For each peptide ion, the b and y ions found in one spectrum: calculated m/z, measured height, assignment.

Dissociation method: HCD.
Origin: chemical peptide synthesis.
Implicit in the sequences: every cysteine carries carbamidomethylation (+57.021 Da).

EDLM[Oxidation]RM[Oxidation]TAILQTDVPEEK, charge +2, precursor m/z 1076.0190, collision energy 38
[147.113,9] "y1", [245.077,17] "b2"
[276.155,39] "y2", [358.161,4] "b3"
[405.198,11] "y3", [502.251,100] "y4"
[601.319,20] "y5", [817.394,5] "y7"
[1093.502,10] "b9", [1242.658,5] "y11"

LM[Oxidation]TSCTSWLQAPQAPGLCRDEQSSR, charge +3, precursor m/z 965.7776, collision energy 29
[175.119,18] "y1", [261.127,51] "b2"
[362.174,14] "b3", [477.242,9] "y4"
[606.284,25] "y5", [652.804,40] "y11++"
[688.323,21] "y12++", [800.878,100] "y14++"
[836.397,57] "y15++", [900.426,49] "y16++"
[956.968,73] "y17++", [1050.008,39] "y18++"
[1093.524,36] "y19++", [1144.048,40] "y20++"
[1145.524,16] "b20++", [1224.063,14] "y21++"
[1267.579,13] "y22++", [1318.103,33] "y23++"

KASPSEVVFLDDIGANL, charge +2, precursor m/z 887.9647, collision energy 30
[132.102,4] "y1", [200.139,18] "b2"
[246.145,89] "y2", [287.171,18] "b3"
[317.182,12] "y3", [374.203,21] "y4"
[384.224,1] "b4", [399.721,5] "b8++"
[473.256,12] "b9++", [487.287,12] "y5"
[529.798,16] "b10++", [587.311,6] "b11++"
[600.299,21] "b6", [602.314,4] "y6"
[644.825,25] "b12++", [699.367,54] "b7"
[701.367,7] "b13++", [717.341,4] "y7"
[729.877,17] "b14++", [765.396,7] "b15++"
[798.436,100] "b8", [822.417,2] "b16++"
[830.425,6] "y8", [945.504,45] "b9"
[977.494,6] "y9", [1058.588,29] "b10"
[1076.562,2] "y10", [1173.615,16] "b11"
[1288.642,54] "b12", [1401.726,14] "b13"
[1458.747,4] "b14", [1529.785,3] "b15"

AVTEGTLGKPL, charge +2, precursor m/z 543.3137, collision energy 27
[132.102,1] "y1", [171.113,47] "b2"
[229.155,100] "y2", [272.160,20] "b3"
[357.250,8] "y3", [401.203,6] "b4"
[407.737,1] "y8++", [414.271,30] "y4"
[429.240,1] "b9++", [458.261,25] "y9++"
[477.766,1] "b10++", [527.355,18] "y5"
[559.272,9] "b6", [628.403,12] "y6"
[672.356,6] "b7", [685.424,66] "y7"
[729.378,3] "b8", [814.467,23] "y8"
[857.473,6] "b9", [915.515,69] "y9"
[1014.583,1] "y10"

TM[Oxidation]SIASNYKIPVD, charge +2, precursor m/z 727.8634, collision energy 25
[233.113,2] "y2", [249.090,25] "b2"
[330.166,100] "y3", [336.122,12] "b3"
[443.250,7] "y4", [449.206,9] "b4"
[503.764,1] "y9++", [506.742,1] "b9++"
[520.244,5] "b5", [563.284,6] "b10++"
[571.345,5] "y5", [603.822,1] "y11++"
[611.810,10] "b11++", [661.345,11] "b12++"
[721.319,1] "b7", [734.408,4] "y6"
[848.451,3] "y7", [884.382,3] "b8"
[935.483,10] "y8", [1006.520,16] "y9"
[1012.477,5] "b9", [1119.604,3] "y10"
[1125.561,49] "b10", [1206.636,11] "y11"

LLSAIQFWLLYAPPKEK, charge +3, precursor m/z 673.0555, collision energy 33
[147.113,26] "y1", [227.175,38] "b2"
[314.207,10] "b3", [404.250,11] "y3"
[501.303,9] "y4", [598.356,100] "y5"
[669.393,34] "y6", [696.390,9] "y11++"
[760.419,17] "y12++", [832.456,48] "y7"
[895.996,13] "y15++", [945.540,41] "y8"
[959.535,11] "b8", [1058.625,30] "y9"
[1244.704,21] "y10", [1391.772,17] "y11"

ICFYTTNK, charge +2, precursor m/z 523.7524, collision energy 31
[147.113,13] "y1", [261.156,25] "y2"
[274.122,52] "b2", [362.203,26] "y3"
[421.190,8] "b3", [463.251,42] "y4"
[467.210,15] "y7++", [626.314,45] "y5"
[773.383,100] "y6", [933.413,66] "y7"